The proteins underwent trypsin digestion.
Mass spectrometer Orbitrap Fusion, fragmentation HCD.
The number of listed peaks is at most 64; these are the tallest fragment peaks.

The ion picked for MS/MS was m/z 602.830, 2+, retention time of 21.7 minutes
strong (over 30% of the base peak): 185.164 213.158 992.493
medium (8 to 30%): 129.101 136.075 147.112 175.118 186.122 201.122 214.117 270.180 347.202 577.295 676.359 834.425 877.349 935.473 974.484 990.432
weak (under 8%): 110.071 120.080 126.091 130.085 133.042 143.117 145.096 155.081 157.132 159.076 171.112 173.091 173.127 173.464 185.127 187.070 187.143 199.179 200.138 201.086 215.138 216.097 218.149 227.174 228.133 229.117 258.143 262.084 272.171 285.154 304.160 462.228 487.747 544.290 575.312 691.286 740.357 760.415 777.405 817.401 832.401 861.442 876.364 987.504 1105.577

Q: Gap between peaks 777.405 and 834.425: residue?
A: Spacing 57.020 -> glycine (G), residue mass 57.021.

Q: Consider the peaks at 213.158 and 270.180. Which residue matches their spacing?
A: The spacing comes out at 57.022. That corresponds to glycine (G), residue mass 57.021.

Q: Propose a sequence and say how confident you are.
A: VIGTGTTLDTAR (99%)

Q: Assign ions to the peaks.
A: 143.117 (internal-IG-CO), 145.096 (internal-TA-CO), 155.081 (internal-TA-H2O), 159.076 (internal-GT), 171.112 (internal-IG), 173.091 (internal-TA), 175.118 (y1), 185.164 (a2), 187.143 (internal-TL-CO), 201.122 (internal-LD-CO), 213.158 (b2), 215.138 (internal-TL), 216.097 (internal-GTG), 229.117 (internal-LD), 270.180 (b3), 347.202 (y3), 462.228 (y4), 487.747 (y10-H2O++), 544.290 (y11-H2O++), 575.312 (y5), 676.359 (y6), 777.405 (y7), 817.401 (y8-NH3), 834.425 (y8), 935.473 (y9), 974.484 (y10-H2O), 992.493 (y10), 1105.577 (y11)